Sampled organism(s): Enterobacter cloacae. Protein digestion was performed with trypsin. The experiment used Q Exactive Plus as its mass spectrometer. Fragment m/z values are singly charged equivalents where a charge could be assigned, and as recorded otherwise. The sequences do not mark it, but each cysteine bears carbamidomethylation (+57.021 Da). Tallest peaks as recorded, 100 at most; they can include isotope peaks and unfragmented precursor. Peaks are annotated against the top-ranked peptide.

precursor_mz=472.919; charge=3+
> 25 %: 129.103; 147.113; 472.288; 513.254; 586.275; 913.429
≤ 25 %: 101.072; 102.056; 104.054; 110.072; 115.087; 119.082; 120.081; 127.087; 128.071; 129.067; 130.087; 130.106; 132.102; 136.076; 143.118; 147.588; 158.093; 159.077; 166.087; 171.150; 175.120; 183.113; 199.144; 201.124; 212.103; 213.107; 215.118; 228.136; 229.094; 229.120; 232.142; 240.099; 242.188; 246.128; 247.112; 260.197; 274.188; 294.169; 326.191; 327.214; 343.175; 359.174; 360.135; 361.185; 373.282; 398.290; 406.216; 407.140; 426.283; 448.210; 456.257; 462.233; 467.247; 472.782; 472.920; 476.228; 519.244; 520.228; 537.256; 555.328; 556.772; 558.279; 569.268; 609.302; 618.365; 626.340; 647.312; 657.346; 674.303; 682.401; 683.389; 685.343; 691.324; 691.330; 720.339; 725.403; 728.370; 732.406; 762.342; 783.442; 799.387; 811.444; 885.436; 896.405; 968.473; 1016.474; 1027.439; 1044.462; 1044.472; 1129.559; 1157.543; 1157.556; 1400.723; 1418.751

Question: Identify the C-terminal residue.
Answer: The residue is lysine (K).

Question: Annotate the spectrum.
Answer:
| m/z | ion |
|---|---|
| 147.113 | y1 +K |
| 260.197 | y2 +L |
| 373.282 | y3 +L |
| 618.365 | y5 +NM |
| 732.406 | y6 +N |
| 294.169 | b2 +HR |
| 147.588 | b2 2+ |
| 229.120 | b3 2+ +Y |
| 586.275 | b4 +E |
| 685.343 | b5 +V |
| 343.175 | b5 2+ |
| 799.387 | b6 +N |
| 913.429 | b7 +N |
| 1044.472 | b8 +M |
| 1157.556 | b9 +L |
| 129.103 | y1-H2O |
| 130.087 | y1-NH3 |
| 242.188 | y2-H2O |
| 896.405 | b7-NH3 |
| 448.210 | b7-H2O 2+ |
| 1027.439 | b8-NH3 |
| 558.279 | a4 |
| 657.346 | a5 |
| 885.436 | a7 |
| 1016.474 | a8 |
| 1129.559 | a9 |
| 467.247 | prec-NH3 3+ |
| 472.920 | prec 3+ |
| 229.094 | internal-NN |
| 359.174 | internal-NML |
| 360.135 | internal-NNM |
| 102.056 | immonium E |
| 104.054 | immonium M |
| 110.072 | immonium H |
| 136.076 | immonium Y |
| 130.106 | y1-H2O iso1 |

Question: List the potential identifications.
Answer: HRYEVNNMLLK
Confidence in the match: confident, 99%
Other candidates: nothing close

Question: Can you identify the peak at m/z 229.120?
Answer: At m/z 229.120 the ion is b3 2+, which denotes the first 3 residues (HRY), charge 2+.

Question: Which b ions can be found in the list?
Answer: b2, b3, b4, b5, b6, b7, b8 and b9.